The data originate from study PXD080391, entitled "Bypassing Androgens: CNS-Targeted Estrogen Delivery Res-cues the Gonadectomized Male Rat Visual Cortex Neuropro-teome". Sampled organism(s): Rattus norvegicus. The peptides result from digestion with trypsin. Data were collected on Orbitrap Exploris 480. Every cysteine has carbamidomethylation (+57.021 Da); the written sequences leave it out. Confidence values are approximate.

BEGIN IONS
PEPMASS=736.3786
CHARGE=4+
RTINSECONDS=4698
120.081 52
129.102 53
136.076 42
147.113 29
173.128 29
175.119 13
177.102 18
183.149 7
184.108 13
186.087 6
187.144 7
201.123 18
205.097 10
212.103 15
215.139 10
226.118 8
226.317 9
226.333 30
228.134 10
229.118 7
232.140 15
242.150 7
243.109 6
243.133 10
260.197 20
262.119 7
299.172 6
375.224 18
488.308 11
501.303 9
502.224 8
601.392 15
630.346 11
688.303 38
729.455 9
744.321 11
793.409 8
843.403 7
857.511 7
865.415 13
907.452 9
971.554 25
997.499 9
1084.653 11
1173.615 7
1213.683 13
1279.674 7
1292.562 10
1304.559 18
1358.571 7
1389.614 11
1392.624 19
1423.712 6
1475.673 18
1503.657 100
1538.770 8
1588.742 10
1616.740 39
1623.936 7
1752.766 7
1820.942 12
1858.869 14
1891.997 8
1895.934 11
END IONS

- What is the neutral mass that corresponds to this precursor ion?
  The calculation (m/z − 1.00728) × 4 returns 2941.485 Da.

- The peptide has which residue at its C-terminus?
  Lysine, i.e. K.

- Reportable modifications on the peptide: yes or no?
  Yes, namely deamidation on N7.

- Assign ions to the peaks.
  y1 +K (147.11), y2 +L (260.20), y3 +D (375.22), y4 +L (488.31), y5 +L (601.39), y6 +Q (729.46), y7 +Q (857.51), y8 +N (971.55), y10 +EL (1213.68), b2 +NP (212.10), b13 (1304.56), b14^2+ +A (688.30), b15 +Q (1503.66), b16 +I (1616.74), b17^2+ +L (865.42), b18 +E (1858.87), y1-H2O (129.10), b14-NH3 (1358.57), a2 (184.11), a16 (1588.74), int LD-CO (201.12), int LE-CO (215.14), int LN (228.13), int LD (229.12), int QI (242.15), int NQ (243.11), int LE (243.13)

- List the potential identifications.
  NPPSARN[Deamidated]GGHEADAQILELNQQLLDLK [0.85] / another sequence or form [0.15]

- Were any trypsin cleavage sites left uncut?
  The sequence shows 1: after R6.

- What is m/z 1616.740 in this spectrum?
  The signal at m/z 1616.740 is annotated b16: the first 16 residues (NPPSARNGGHEADAQI), charge 1+.